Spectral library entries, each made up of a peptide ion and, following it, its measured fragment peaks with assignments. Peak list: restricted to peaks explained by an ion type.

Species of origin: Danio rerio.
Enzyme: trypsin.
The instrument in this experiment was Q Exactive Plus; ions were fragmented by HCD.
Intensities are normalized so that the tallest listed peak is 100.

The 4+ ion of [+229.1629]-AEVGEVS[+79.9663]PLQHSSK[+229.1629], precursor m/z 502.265
(101.071,5) [imm. Q],(102.055,25) [imm. E],(110.071,24) [imm. H],(159.076,6) [int. GE-CO],(187.071,12) [int. GE],(230.169,16) [whole tag],(266.124,3) [int. QH],(273.212,3) [a1],(301.207,17) [b1],(339.202,5) [int. PLQ],
(342.536,9) [y7^3],(344.202,17) [y4^2],(376.274,16) [y1],(399.225,18) [y5-H2O^2],(399.718,19) [y5-NH3^2],(402.254,14) [a2],(408.231,10) [y5^2],(430.249,100) [b2],(455.766,3) [y6-H2O^2],(463.307,26) [y2],
(464.774,9) [y6^2],(511.307,4) [b3-H2O],(513.299,33) [y7^2],(529.317,35) [b3],(547.810,24) [y8-H3PO4^2],(550.338,60) [y3],(568.328,4) [b4-H2O],(586.338,52) [b4],(587.792,3) [y8-H2O^2],(596.798,4) [y8^2],
(597.344,31) [y9-H3PO4^2],(661.866,3) [y10-H3PO4^2],(669.384,5) [y4-H2O],(687.394,47) [y4],(690.376,8) [y11-H3PO4^2],(690.876,11) [y11-H3PO4^2 M+1],(697.366,2) [b5-H2O],(715.380,52) [b5],(797.439,4) [y5-H2O],(798.430,8) [y5-NH3],
(814.448,3) [b6],(815.456,10) [y5],(883.468,3) [b7-H3PO4]
Confidence: confident, 99%

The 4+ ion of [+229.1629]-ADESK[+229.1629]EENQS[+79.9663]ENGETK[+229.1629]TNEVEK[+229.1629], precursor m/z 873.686
(230.170,8) [whole tag],(301.206,2) [b1],(376.274,3) [y1],(416.233,4) [b2],(495.286,1) [b5^2],(505.317,2) [y2],(545.275,1) [b3],(559.807,2) [b6^2],(604.384,2) [y3],(624.328,4) [b7^2],
(681.349,2) [b8^2],(703.914,2) [y8^2],(733.427,7) [y4],(745.377,4) [b9^2],(779.890,4) [b10-H3PO4^2],(796.945,2) [y10^2],(844.412,3) [b11-H3PO4^2],(847.470,1) [y5],(849.189,99) [p-H3PO4^4],(849.439,100) [p-H3PO4^4 M+1],
(869.180,5) [p-H2O^4],(869.429,10) [p-NH3^4],(869.678,9) [p-NH3^4 M+1],(901.427,1) [b12-H3PO4^2],(918.492,2) [y12^2],(948.518,1) [y6],(952.998,2) [y13-H3PO4^2],(1026.167,1) [y20^3],(1074.053,1) [y15-H3PO4^2]
Confidence: confident, 99%